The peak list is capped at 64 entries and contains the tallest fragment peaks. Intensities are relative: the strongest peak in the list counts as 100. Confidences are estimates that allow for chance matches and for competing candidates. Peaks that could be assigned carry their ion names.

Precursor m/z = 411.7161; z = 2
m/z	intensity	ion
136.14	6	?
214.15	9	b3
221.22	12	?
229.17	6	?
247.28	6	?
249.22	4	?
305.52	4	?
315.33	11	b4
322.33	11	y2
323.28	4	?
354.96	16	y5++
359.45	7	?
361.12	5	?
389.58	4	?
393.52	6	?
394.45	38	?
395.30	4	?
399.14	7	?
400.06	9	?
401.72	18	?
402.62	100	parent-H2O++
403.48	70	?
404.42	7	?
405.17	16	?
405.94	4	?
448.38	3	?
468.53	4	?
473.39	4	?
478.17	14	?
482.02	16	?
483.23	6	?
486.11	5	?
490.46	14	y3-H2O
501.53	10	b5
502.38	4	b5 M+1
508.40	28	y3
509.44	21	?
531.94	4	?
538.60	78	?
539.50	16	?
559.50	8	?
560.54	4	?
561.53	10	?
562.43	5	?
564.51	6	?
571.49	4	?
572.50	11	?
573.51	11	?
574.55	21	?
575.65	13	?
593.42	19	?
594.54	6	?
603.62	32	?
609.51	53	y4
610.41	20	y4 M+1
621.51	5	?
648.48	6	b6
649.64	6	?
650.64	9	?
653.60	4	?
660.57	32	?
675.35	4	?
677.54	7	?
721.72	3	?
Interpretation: GGVTWFR
Confidence in the match: 0.95
Formula: C39H55N11O9 | Calculated monoisotopic mass: 821.4184 Da | Matched intensity: 31% | Cleavages seen: 5 of 6 | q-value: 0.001 | Measured neutral mass: 821.418 Da | Residues the ladder does not order: none

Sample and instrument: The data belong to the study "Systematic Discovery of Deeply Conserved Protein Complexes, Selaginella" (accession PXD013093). The sample derives from Selaginella moellendorffii. Proteolysis was carried out with trypsin. Instrument of acquisition: Orbitrap Fusion Lumos. Fragment m/z values are accurate only to about 0.5.